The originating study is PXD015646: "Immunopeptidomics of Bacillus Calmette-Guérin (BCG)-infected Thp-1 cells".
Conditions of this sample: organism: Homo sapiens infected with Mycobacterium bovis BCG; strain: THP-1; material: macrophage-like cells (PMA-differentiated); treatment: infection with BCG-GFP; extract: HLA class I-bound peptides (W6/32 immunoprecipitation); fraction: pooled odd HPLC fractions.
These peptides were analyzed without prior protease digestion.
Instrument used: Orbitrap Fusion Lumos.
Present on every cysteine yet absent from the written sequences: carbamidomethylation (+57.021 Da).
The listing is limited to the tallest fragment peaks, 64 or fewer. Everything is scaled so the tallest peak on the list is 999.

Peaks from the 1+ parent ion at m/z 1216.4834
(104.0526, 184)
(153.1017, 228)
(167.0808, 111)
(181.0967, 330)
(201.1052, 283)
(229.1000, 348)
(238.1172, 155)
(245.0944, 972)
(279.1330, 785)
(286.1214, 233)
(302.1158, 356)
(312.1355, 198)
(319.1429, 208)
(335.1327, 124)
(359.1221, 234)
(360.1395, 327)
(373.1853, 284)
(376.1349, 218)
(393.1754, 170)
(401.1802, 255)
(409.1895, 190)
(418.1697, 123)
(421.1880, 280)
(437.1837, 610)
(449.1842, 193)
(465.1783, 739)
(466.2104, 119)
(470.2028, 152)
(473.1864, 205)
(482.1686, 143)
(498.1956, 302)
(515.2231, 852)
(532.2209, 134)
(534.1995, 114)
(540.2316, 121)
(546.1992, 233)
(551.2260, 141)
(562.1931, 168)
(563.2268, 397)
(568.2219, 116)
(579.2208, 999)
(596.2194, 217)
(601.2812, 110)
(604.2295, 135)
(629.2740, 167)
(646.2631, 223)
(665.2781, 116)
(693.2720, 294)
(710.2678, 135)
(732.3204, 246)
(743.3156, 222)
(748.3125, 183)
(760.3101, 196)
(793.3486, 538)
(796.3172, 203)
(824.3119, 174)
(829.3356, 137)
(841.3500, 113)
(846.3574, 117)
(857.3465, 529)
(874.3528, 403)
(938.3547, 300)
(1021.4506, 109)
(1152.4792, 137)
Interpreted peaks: y2+ +PY (279.13), y3+ +N (393.18), y7+ (841.35), b2+ +MP (229.10), b3+ +M(+15.99) (376.13), b4+ +P (473.19), b5+ +M (604.23), b7+ +GY (824.31), b8+ +N (938.35), b3-CH4SO+ (312.14), b4-CH4SO+ (409.19), b5-CH4SO+ (540.23), b7-CH4SO+ (760.31), b8-CH4SO+ (874.35), a2+ (201.11), a7+ (796.32), precursor-CH4SO+ (1152.48), immonium M (104.05)
Call: MPM(+15.99)PMGYNPY
Estimated probability: 65%
Alternative assignments: MPMPM(+15.99)GYNPY (25%); M(+15.99)PMPMGYNPY (5%)
From protein: Programmed cell death 6-interacting protein (PDCD6IP, Q8WUM4)
Residues: 815-824